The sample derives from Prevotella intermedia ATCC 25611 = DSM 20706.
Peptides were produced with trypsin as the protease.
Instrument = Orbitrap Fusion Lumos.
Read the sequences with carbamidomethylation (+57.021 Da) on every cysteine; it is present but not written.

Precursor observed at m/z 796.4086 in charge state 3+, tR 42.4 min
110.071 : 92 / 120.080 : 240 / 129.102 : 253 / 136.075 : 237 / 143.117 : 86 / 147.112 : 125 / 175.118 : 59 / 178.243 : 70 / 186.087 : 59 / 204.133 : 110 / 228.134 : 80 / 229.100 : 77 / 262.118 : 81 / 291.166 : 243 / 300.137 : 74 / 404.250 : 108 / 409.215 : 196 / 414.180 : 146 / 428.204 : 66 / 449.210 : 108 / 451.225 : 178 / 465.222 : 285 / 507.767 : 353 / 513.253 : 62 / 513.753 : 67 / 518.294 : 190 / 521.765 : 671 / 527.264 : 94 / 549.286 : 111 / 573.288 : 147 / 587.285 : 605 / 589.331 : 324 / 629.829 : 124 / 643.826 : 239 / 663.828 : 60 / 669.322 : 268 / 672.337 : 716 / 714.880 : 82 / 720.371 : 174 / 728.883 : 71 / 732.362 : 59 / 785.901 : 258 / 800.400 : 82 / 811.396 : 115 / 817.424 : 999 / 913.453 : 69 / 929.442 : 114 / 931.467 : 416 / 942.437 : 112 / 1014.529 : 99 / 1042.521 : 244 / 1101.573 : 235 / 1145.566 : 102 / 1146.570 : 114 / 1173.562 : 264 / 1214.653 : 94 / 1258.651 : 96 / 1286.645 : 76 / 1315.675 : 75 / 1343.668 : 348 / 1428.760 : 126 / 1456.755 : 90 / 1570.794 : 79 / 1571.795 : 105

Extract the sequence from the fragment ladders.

The precursor appears at m/z 796.4086 with charge 3+; its neutral mass is 2386.204 Da.

y ladder, read from the C-terminal end, beginning with water plus a proton (19.018):
y1 147.112: +128.094 = K
y2 204.133: +57.021 = G
y3 291.166: +87.033 = S
y4 404.250: +113.084 = L/I
y5 518.294: +114.044 = N
y6 589.331: +71.037 = A
y7 720.371: +131.040 = M
y8 817.424: +97.053 = P
y9 931.467: +114.043 = N
y11 1101.573: +170.106 = maybe A + V, or G + L/I; order not shown
y12 1214.653: +113.080 = L/I
MH+ exceeds the last y ion by 1172.56, corresponding to a gap, left open

b ladder, starting at 1.007 for a proton, read from the N-terminus:
b2 262.118: +261.111 = maybe F + N; order not shown
b? 669.322: +407.204 = a gap, left open
b? 929.442: +260.120 = maybe L/I + M(+15.99), or P + Y; order not shown
b? 1042.521: +113.079 = L/I
b? 1173.562: +131.041 = M
b? 1286.645: +113.083 = L/I
b? 1343.668: +57.023 = G
b? 1456.755: +113.087 = L/I
b? 1570.794: +114.039 = N

Sequence with mass gaps: [gap 261.111][gap 407.204][gap 260.120]LMLGLNPMANLSGK. I and L are not distinguished.

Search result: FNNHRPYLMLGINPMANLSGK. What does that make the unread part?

Gap 261.111 -> FN (261.111)
Gap 407.204 -> NHR (407.203)
Gap 260.120 -> PY (260.116)
Peptide mass: 2386.204 Da (calculated).

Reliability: 99%
Fragment assignments:
* 817.42 = y8+
* 672.34 = b11++
* 521.77 = b8++
* 587.29 = b9++
* 931.47 = y9+
* 1343.67 = b11+
* 589.33 = y6+
* 465.22 = b7++
* 669.32 = b5+
* 1173.56 = b9+
* 785.90 = b13++
* 129.10 = y1-H2O+
* 1042.52 = b8+
* 291.17 = y3+
* 120.08 = imm. F
* 643.83 = b10++
* 136.08 = imm. Y
* 1101.57 = y11+
* 409.22 = y8++
* 518.29 = y5+
* 720.37 = y7+
* 414.18 = internal NPMA
* 1428.76 = a12+
* 147.11 = y1+
* 929.44 = b7+
* 1146.57 = a9+ 13C
* 204.13 = y2+
* 404.25 = y4+
* 1571.80 = b13+ 13C
* 1145.57 = a9+
* 1014.53 = a8+
* 1258.65 = a10+
* 1214.65 = y12+
* 527.26 = internal PMANL
* 110.07 = imm. H
* 1456.76 = b12+
* 800.40 = y8-NH3+
* 262.12 = b2+
* 228.13 = internal IN
* 1570.79 = b13+
* 229.10 = internal PM
* 1286.65 = b10+
* 1315.68 = a11+
* 300.14 = internal PMA
* 728.88 = b12++
* 913.45 = y9-H2O+
* 513.75 = b8-NH3++ 13C
* 513.25 = b8-NH3++
* 663.83 = b11-NH3++
* 186.09 = internal AN